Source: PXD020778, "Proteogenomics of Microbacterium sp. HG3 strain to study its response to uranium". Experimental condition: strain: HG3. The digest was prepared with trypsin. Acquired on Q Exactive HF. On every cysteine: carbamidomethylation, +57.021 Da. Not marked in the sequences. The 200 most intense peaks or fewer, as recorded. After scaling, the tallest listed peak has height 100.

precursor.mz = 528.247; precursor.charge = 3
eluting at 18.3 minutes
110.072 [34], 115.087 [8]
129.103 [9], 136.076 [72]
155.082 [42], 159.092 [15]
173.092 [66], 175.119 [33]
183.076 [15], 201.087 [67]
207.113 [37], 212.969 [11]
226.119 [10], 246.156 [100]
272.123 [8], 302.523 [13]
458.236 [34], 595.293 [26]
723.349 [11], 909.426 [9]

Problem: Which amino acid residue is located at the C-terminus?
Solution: Arginine (R).

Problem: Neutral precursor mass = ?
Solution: The expression (m/z − 1.00728) × 3 evaluates to 1581.719 Da.

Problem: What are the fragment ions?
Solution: y1 = 175.119 | y2 = 246.156 | y4 = 458.236 | y5 = 595.293 | y6 = 723.349 | y7 = 909.426 | b2 = 201.087 | b3 = 272.123 | b2-H2O = 183.076 | a2 = 173.092 | immonium H = 110.072 | immonium W = 159.092

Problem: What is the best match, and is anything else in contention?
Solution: EAAEATTWQHPDAR, 0.99

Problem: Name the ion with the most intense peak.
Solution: m/z: 246.156 | Ion: y2 | Description: the last 2 residues (AR), charge 1+

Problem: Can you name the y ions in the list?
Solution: y1, y2, y4, y5, y6 and y7.

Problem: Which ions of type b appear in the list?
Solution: b2 and b3.